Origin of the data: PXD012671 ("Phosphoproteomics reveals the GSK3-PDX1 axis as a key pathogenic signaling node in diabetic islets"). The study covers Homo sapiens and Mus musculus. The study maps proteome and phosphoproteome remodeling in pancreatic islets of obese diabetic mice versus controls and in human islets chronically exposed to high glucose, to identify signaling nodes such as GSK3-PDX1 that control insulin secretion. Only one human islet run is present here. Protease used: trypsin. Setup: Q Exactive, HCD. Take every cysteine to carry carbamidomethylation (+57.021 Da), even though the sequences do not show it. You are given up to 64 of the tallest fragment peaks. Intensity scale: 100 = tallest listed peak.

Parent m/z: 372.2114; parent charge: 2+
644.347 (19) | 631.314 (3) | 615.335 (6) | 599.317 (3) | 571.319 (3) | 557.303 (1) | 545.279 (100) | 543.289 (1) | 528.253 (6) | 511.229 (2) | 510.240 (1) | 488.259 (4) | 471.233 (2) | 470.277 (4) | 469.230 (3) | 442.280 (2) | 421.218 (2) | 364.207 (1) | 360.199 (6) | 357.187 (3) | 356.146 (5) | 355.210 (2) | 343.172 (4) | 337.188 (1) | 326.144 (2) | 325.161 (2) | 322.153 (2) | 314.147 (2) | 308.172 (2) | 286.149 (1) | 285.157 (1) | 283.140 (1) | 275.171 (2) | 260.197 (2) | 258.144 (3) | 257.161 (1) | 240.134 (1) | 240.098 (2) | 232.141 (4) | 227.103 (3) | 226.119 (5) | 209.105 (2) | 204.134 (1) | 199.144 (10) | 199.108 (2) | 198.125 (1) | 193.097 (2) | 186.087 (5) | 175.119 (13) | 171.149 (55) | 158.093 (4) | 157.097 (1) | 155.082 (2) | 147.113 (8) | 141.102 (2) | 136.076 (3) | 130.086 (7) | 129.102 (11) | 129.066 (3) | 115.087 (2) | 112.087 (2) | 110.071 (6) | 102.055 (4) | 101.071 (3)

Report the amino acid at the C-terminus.
Arginine (R)

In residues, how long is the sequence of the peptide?
Number of residues: 7.

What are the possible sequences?
VVGQQGR
ID confidence: almost certain

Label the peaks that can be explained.
175.119 y(1), 232.141 y(2), 360.199 y(3), 488.259 y(4), 545.279 y(5), 644.347 y(6), 199.144 b(2), 158.093 y(1)-NH3, 343.172 y(3)-NH3, 471.233 y(4)-NH3, 528.253 y(5)-NH3, 171.149 a(2), 129.102 int VG-CO, 157.097 int VG, 186.087 int GQ, 285.157 int VGQ, 314.147 int GQQ, 101.071 Imm-Q, 112.087 Imm-R-NH3

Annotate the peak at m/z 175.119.
Peak at m/z 175.119, assigned y(1): the last residue (R), charge 1+.

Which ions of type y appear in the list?
y1, y2, y3, y4, y5 and y6.

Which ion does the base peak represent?
m/z 545.279 corresponds to y(5), i.e. the last 5 residues (GQQGR), charge 1+.